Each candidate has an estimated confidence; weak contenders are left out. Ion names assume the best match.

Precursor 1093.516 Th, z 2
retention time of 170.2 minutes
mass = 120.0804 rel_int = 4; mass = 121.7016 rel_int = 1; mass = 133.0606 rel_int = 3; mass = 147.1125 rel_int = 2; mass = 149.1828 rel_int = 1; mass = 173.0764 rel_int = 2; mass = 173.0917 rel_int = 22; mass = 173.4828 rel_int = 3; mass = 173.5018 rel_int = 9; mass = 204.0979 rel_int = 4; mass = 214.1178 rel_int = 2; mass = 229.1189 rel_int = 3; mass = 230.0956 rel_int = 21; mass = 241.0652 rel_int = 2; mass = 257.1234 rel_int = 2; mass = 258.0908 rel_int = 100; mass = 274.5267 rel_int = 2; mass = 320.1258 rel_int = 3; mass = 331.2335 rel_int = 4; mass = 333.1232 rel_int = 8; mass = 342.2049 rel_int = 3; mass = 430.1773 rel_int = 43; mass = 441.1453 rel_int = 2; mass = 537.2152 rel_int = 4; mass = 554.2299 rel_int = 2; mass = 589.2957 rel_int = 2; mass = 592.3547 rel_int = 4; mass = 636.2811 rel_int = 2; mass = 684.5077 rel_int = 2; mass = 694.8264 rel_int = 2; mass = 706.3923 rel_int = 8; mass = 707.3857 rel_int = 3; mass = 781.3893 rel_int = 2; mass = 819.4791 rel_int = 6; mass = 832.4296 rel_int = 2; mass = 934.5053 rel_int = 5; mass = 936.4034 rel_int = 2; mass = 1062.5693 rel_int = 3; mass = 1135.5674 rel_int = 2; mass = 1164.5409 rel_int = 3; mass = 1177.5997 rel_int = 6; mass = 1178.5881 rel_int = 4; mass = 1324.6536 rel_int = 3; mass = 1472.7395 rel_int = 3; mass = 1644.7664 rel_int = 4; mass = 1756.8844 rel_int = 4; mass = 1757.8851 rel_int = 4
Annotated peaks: 173.09 = y2 +PG, 333.12 = y3 +C[Carbamidomethyl], 430.18 = y4 +P, 229.12 = b2 +VE, 342.20 = b3 +L, 592.35 = b5 +LH, 706.39 = b6 +N, 819.48 = b7 +I, 934.51 = b8 +D, 1062.57 = b9 +Q, 1177.60 = b10 +D, 589.30 = b10^2+, 1324.65 = b11 +F, 1756.88 = b15, 320.13 = int(FDG), 120.08 = immonium F, 1757.89 = b15 isotope
Likeliest peptide: VELLHNIDQDFFDGLPC[Carbamidomethyl]PG
Reliability: very strong, 99%
PTMs: carbamidomethylation on C17
Molecular formula: C98H144N24O31S
Calculated monoisotopic mass: 2185.0150 Da
Intensity explained: 39%
Bonds covered: 12 of 18
Organism: Mus musculus

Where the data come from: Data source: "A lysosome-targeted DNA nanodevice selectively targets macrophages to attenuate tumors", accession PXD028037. Source species: Mus musculus. Enzymatic digestion was performed using trypsin. The fragmentation method was HCD, and the measurements were made on Orbitrap Fusion Lumos.